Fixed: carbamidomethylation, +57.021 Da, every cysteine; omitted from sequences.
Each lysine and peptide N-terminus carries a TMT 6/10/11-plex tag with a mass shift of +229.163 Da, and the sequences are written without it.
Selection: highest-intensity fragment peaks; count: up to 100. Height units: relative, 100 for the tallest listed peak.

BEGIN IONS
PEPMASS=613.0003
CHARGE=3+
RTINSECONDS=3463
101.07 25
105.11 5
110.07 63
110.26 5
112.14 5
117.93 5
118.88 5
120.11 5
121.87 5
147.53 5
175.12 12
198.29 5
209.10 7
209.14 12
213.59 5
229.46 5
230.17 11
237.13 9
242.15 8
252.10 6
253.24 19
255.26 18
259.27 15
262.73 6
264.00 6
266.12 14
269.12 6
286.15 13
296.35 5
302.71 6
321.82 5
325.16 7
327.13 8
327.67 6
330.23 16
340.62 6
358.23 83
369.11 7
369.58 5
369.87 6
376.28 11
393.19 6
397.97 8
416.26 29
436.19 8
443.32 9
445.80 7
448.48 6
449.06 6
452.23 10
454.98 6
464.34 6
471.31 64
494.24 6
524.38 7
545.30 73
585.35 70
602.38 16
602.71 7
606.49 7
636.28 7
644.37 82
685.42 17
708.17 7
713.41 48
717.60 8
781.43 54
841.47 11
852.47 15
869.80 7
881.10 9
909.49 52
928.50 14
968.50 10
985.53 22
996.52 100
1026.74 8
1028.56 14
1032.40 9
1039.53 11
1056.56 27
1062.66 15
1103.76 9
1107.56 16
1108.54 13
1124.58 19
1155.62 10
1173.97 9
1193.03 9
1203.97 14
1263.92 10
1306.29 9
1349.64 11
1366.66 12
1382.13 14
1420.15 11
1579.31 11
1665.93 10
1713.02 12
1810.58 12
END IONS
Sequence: QINQQSGAHVELQR
ID confidence: confident
Molecular formula: C74[13C]4H130N25[15N]O25; Intensity explained: 65%; Protein: Far upstream element-binding protein (MGAL_10B027877, A0A8B6FWW3)
Marked peaks:
mz,ion
175.12,y(1)+
416.26,y(3)+
545.30,y(4)+
644.37,y(5)+
781.43,y(6)+
852.47,y(7)+
909.49,y(8)+
996.52,y(9)+
1124.58,y(10)+
358.23,b(1)+
471.31,b(2)+
585.35,b(3)+
713.41,b(4)+
841.47,b(5)+
928.50,b(6)+
985.53,b(7)+
1056.56,b(8)+
286.15,y(2)-NH3+
1107.56,y(10)-NH3+
968.50,b(7)-NH3+
1039.53,b(8)-NH3+
330.23,a(1)+
443.32,a(2)+
685.42,a(4)+
1028.56,a(8)+
209.10,internal-AH
209.14,internal-HV-CO
237.13,internal-HV
242.15,internal-LQ
266.12,internal-GAH
101.07,Imm-Q
110.07,Imm-H
230.17,whole tag

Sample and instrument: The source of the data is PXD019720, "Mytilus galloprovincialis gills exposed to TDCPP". The sample derives from Mytilus galloprovincialis. Sample conditions: run type: fraction series; material: gills; mixed conditions: control, solvent control (acetone) and TDCPP 10 µg/L at 7 and 28 days; extract: high pH reversed-phase peptide fraction; fraction: fraction 6. Proteins were subjected to digestion with trypsin. Data acquired on LTQ Orbitrap Elite.